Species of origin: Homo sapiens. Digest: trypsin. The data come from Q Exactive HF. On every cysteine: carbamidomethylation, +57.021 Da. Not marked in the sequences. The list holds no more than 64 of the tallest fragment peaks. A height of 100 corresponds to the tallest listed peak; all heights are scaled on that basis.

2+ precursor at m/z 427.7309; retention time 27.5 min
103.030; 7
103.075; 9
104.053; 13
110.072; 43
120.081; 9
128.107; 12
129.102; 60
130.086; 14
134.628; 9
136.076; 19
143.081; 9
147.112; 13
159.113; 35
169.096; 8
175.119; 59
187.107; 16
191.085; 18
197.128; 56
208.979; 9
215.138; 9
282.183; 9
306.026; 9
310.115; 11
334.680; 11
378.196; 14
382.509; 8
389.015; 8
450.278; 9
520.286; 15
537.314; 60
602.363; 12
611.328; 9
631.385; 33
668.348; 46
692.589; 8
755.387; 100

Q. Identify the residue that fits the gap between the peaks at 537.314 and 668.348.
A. The spacing of 131.034 matches methionine (M), whose residue mass is 131.040.

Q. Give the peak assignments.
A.
104.053	immonium M
120.081	immonium F
159.113	a2
169.096	b2-H2O
175.119	y1
187.107	b2
334.680	y5 2+
378.196	y6 2+
450.278	y3
520.286	y4-NH3
537.314	y4
668.348	y5
755.387	y6

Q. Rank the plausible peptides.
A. VSMSFKR
Confidence: very strong